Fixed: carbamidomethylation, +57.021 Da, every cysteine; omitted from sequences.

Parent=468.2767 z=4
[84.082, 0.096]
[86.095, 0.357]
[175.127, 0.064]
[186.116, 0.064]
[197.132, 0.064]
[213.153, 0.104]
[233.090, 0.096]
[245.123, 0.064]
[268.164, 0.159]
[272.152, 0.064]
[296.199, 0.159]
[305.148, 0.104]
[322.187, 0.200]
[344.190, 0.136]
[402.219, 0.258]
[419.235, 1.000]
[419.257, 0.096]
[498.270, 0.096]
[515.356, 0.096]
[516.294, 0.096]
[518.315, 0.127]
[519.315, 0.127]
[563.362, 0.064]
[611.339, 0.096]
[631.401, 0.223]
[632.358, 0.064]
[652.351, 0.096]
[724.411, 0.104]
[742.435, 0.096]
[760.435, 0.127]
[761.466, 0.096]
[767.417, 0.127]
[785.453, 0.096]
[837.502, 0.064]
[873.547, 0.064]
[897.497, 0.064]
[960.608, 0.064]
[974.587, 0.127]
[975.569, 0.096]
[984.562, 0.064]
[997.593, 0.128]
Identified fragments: 322.187 is y2 +FR, 419.235 is y3 +P, 518.315 is y4 +V, 631.401 is y5 +I, 760.435 is y6 +E, 974.587 is y8 +TL, 516.294 is b5, 997.593 is b10, 402.219 is y3-NH3, 742.435 is y6-H2O, 296.199 is b3-H2O, 498.270 is b5-H2O, 652.351 is b7-H2O, 197.132 is int VP, 86.095 is imm L/I
Proposed peptides:
#1 VLTMAPGLITLEIVPFR (fairly high, 90%)
Mods: none
Theoretical neutral mass: 1869.0798 Da
Error: -1.1 ppm
Bond coverage: 8 of 16
Protein: Bifunctional 3'-phosphoadenosine 5'-phosphosulfate synthase 1 (PAPSS1, O43252)
Protein's organism: Homo sapiens
Order not shown by the fragments: V1-A5, P6-I9, F16-R17

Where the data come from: Origin (species): Homo sapiens. Sample details: material: induced pluripotent stem cells; strain: 32R1-P32. For digestion, trypsin was used. Instrument: TripleTOF 5600.